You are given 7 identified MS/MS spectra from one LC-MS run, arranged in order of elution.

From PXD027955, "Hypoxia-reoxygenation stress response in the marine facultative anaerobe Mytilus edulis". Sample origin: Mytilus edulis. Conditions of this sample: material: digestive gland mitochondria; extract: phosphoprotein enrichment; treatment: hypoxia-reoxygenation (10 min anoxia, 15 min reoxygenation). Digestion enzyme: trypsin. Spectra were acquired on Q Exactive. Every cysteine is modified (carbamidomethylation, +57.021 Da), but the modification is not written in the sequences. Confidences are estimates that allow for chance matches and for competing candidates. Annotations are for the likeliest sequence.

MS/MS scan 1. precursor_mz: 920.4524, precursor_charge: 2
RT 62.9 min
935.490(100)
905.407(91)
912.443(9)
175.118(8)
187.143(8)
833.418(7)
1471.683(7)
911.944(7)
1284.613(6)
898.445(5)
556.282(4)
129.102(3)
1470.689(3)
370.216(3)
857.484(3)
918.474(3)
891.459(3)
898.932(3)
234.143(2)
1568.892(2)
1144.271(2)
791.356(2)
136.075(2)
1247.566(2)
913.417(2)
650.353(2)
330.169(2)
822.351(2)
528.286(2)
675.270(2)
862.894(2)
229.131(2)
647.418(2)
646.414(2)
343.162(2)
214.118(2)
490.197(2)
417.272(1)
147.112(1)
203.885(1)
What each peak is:
175.118: y1
650.353: y6
935.490: y9
1284.613: y12
1470.689: y14
214.118: b2
370.216: b3
556.282: b5
905.407: b8
1247.566: b12
229.131: y2-NH3
918.474: y9-NH3
528.286: a5
911.944: prec-NH3++
343.162: internal-PSTG
136.075: Y immonium
912.443: prec-NH3++ isotope
Peptide: VNRGEAYDPSTGVFTAR 90%
Modified residues: none | Intensity explained: 79% | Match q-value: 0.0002 | Precursor neutral mass: 1838.890 Da

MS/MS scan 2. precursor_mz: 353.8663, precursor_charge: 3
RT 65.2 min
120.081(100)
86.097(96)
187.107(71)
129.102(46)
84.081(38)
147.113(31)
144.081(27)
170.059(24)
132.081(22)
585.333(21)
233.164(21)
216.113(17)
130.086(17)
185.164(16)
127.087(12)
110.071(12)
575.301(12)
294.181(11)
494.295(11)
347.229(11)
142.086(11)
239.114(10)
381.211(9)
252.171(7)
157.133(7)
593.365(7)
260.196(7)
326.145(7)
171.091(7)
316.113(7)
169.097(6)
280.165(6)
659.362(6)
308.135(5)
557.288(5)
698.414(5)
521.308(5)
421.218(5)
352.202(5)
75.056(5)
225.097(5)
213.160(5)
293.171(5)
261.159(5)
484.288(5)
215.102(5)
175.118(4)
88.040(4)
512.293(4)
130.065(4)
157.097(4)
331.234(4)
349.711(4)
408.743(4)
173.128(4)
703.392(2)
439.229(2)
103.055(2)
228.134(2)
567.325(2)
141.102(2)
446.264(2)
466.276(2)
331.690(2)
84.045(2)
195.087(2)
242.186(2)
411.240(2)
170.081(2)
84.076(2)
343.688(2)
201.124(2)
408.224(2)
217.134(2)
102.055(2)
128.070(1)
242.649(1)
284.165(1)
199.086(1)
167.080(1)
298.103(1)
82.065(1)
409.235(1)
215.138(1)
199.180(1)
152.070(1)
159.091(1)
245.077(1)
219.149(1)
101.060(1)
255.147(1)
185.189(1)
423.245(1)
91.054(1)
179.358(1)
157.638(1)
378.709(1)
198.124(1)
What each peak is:
147.113: y1
260.196: y2
347.229: y3
484.288: y4
242.649: y4++
585.333: y5
293.171: y5++
698.414: y6
349.711: y6++
423.245: y7++
215.102: b2
129.102: y1-H2O
130.086: y1-NH3
242.186: y2-H2O
466.276: y4-H2O
567.325: y5-H2O
284.165: y5-H2O++
88.040: a1
187.107: a2
173.128: internal-SL-CO
201.124: internal-SL
215.138: internal-LT
225.097: internal-HS
233.164: internal-FL-CO
239.114: internal-TH
261.159: internal-FL
308.135: internal-THS-H2O
326.145: internal-THS
439.229: internal-LTHS
84.081: K-NH3 immonium
86.097: L/I immonium
110.071: H immonium
120.081: F immonium
Peptide: DVFLTHSLK 99%
Modified residues: none | Intensity explained: 62% | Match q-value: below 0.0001 | Precursor neutral mass: 1058.577 Da

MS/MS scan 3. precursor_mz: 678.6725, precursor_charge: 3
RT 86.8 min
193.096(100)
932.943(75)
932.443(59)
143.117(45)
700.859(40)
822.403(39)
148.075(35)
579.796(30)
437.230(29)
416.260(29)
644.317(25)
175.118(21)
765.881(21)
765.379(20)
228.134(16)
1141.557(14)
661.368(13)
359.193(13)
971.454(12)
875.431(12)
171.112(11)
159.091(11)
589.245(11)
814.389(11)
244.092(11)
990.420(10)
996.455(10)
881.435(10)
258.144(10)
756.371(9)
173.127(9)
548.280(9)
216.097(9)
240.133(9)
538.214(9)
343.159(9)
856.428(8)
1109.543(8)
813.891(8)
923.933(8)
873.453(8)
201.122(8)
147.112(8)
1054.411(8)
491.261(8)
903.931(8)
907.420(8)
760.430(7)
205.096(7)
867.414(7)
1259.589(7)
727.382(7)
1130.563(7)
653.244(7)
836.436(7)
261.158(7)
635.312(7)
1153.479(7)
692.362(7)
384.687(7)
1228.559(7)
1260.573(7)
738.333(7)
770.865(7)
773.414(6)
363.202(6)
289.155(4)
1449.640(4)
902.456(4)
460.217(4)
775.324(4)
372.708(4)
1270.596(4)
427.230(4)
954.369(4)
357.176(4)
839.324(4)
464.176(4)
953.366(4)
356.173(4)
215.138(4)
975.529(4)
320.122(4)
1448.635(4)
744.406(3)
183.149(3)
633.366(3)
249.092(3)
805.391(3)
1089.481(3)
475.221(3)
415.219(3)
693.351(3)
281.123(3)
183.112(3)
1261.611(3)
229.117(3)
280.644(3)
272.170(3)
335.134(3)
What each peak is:
175.118: y1
416.260: y3
744.406: y6
372.708: y6++
873.453: y7
437.230: y7++
579.796: y10++
644.317: y11++
700.859: y12++
765.379: y13++
822.403: y14++
903.931: y15++
932.443: y16++
171.112: b2
228.134: b3
727.382: y6-NH3
856.428: y7-NH3
971.454: y8-NH3
1141.557: y10-NH3
1270.596: y11-NH3
635.312: y11-H2O++
756.371: y13-H2O++
813.891: y14-NH3++
923.933: y16-NH3++
143.117: a2
201.122: internal-LD-CO
216.097: internal-NE-CO
229.117: internal-LD
244.092: internal-NE
335.134: internal-GYN
357.176: internal-NEL
464.176: internal-GYNE
765.881: y13++ isotope
814.389: y14-NH3++ isotope
932.943: y16++ isotope
Peptide: GIGYNELEGLDEGRDQIR 90%
Modified residues: none | Intensity explained: 54% | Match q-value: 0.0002 | Precursor neutral mass: 2032.996 Da
Probably co-isolated: LNDLEDALQQAK [z=2] - y1 147.112, b3 343.159, y7 773.414, y8 902.456, y10 1130.563

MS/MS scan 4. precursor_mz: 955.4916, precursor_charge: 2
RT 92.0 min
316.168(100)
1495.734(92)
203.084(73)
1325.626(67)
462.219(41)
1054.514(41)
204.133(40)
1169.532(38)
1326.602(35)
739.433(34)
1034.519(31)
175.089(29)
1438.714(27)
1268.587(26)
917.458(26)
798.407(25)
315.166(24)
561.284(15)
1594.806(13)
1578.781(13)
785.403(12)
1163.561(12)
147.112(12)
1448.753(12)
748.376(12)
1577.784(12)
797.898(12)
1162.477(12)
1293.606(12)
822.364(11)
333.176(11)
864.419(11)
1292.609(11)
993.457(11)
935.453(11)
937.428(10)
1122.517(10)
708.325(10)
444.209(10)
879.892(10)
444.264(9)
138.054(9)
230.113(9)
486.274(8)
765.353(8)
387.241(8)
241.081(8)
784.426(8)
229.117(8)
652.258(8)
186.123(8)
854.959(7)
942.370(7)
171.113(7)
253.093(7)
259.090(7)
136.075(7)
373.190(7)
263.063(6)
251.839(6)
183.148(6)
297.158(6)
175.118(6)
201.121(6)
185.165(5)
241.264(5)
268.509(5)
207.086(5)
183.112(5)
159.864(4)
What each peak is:
147.112: y1
204.133: y2
333.176: y3
462.219: y4
561.284: y5
917.458: y8
1054.514: y9
1169.532: y10
1325.626: y12
1438.714: y13
1495.734: y14
748.376: y14++
1594.806: y15
797.898: y15++
203.084: b2
316.168: b3
1448.753: b14
1577.784: b15
186.123: y2-H2O
315.166: y3-H2O
444.209: y4-H2O
784.426: y7-H2O
785.403: y7-NH3
175.089: a2
171.113: internal-GL
201.121: internal-VE-CO
229.117: internal-VE
241.081: internal-EE-H2O
253.093: internal-DH
259.090: internal-EE
1578.781: b15 isotope
Peptide: MALVGLGVDHDQLVEEGK 99%
Modified residues: none | Intensity explained: 65% | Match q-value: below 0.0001 | Precursor neutral mass: 1908.969 Da

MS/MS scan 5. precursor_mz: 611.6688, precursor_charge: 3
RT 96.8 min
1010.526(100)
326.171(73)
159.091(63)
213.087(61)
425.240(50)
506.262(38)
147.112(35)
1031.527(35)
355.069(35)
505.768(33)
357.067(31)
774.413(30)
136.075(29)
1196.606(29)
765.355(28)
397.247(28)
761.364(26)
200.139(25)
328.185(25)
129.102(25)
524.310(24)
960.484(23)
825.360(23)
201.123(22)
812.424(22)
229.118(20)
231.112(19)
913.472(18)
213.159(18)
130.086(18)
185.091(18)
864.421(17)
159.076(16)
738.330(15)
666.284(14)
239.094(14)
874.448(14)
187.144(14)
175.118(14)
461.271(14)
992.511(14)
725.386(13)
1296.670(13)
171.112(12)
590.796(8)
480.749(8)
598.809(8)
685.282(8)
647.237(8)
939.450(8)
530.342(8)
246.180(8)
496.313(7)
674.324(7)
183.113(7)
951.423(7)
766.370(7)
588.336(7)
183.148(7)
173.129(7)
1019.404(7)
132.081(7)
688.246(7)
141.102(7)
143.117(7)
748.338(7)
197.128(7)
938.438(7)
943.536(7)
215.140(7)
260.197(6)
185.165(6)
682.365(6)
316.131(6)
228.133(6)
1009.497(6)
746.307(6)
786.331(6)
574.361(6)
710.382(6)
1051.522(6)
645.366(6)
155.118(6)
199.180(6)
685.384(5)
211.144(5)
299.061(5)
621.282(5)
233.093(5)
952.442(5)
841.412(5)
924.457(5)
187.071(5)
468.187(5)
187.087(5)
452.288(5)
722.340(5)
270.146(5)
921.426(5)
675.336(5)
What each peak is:
147.112: y1
246.180: y2
173.129: y3++
588.336: y5
725.386: y6
812.424: y7
913.472: y8
1010.526: y9
505.768: y9++
1196.606: y10
598.809: y10++
211.144: b2
326.171: b3
129.102: y1-H2O
130.086: y1-NH3
992.511: y9-H2O
183.148: a2
328.185: internal-DLV
425.240: internal-PDLV
524.310: internal-PDLVV
666.284: internal-PTSHNE
710.382: internal-PDLVVW
159.091: W immonium
Peptide: IPDLVVWPTSHNEVVK 98%
Modified residues: none | Intensity explained: 39% | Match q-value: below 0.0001 | Precursor neutral mass: 1831.985 Da

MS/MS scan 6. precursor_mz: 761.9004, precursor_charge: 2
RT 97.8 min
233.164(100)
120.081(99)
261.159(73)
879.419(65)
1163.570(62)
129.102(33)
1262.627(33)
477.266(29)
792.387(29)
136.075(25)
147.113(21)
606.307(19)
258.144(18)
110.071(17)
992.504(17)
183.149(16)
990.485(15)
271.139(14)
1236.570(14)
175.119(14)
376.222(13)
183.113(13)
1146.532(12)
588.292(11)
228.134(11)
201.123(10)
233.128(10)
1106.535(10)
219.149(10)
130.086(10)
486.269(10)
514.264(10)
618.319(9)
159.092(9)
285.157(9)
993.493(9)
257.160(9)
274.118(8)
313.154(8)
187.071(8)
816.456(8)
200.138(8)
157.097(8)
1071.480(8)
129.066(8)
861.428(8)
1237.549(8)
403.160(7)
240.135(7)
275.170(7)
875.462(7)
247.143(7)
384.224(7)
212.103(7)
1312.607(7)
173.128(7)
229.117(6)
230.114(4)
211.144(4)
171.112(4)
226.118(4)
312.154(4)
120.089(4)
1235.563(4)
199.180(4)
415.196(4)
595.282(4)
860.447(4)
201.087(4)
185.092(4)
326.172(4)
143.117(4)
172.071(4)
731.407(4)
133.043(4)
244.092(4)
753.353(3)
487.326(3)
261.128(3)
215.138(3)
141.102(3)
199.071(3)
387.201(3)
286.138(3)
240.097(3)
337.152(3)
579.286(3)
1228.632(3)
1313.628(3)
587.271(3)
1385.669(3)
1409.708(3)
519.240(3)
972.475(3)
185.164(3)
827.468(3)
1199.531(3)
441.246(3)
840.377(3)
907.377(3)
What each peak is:
147.113: y1
275.170: y2
376.222: y3
477.266: y4
606.307: y5
792.387: y6
879.419: y7
992.504: y8
1106.535: y9
1163.570: y10
1262.627: y11
1409.708: y12
261.159: b2
731.407: b7
129.102: y1-H2O
130.086: y1-NH3
257.160: y2-H2O
258.144: y2-NH3
588.292: y5-H2O
1146.532: y10-NH3
514.264: b5-NH3
233.164: a2
157.097: internal-VG
172.071: internal-GN
173.128: internal-LS-CO
183.113: internal-LS-H2O
200.138: internal-NL-CO
201.123: internal-LS
212.103: internal-TQ-H2O
219.149: internal-FV-CO
228.134: internal-NL
230.114: internal-TQ
247.143: internal-FV
271.139: internal-VGN
274.118: internal-SW
285.157: internal-GNL
384.224: internal-VGNL
387.201: internal-LSW
403.160: internal-SWE
120.081: F immonium
159.092: W immonium
Peptide: LFVGNLSWETTQK 99%
Modified residues: none | Intensity explained: 70% | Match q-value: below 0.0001 | Precursor neutral mass: 1521.786 Da

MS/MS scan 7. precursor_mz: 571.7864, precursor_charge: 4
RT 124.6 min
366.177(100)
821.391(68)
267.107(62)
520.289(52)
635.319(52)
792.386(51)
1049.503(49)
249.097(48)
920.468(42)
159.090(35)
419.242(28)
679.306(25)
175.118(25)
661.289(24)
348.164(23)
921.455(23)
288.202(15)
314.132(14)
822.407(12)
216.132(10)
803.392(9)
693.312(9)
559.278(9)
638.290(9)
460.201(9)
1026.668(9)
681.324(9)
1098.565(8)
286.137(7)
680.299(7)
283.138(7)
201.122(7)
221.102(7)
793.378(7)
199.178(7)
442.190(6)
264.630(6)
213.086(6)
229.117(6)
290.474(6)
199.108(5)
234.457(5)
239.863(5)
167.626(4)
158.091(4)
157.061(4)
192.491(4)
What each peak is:
175.118: y1
288.202: y2
419.242: y3
520.289: y4
635.319: y5
821.391: y6
920.468: y7
1049.503: y8
267.107: b2
366.177: b3
679.306: b6
792.386: b7
158.091: y1-NH3
803.392: y6-H2O
681.324: y11-H2O++
249.097: b2-H2O
348.164: b3-H2O
661.289: b6-H2O
199.108: internal-PT
201.122: internal-DL-CO
216.132: internal-SK
229.117: internal-DL
314.132: internal-PTD
460.201: internal-DSKE
159.090: W immonium
Peptide: EHVPTDLLDSKEVWDTMLR 99%
Modified residues: none | Intensity explained: 82% | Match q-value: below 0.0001 | Precursor neutral mass: 2283.116 Da